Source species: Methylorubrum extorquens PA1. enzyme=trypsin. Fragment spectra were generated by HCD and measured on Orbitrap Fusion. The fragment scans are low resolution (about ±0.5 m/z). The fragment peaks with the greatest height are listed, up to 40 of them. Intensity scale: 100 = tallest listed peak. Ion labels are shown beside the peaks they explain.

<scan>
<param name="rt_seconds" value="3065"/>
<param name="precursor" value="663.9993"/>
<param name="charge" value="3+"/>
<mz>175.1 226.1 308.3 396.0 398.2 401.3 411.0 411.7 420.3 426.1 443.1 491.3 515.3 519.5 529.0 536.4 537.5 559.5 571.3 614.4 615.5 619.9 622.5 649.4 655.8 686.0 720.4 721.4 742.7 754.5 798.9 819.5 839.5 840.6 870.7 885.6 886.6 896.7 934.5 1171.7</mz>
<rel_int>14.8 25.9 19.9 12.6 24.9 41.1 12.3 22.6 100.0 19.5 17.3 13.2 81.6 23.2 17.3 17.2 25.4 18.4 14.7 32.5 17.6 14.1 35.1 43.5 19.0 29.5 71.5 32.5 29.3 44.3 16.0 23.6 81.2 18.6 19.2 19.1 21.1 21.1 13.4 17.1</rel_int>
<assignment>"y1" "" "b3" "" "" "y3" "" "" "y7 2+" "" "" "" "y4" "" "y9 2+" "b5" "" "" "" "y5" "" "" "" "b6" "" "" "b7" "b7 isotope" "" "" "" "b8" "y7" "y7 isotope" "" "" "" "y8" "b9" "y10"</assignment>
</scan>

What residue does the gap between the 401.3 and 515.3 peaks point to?
A residue mass of 114.0, that of asparagine (N), matches the observed gap of 114.0.

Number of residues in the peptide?
Residues: 18.

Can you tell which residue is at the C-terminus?
Arginine (R).

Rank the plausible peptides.
VHAIDIAVDC[Carbamidomethyl]GPQVNPER (0.99)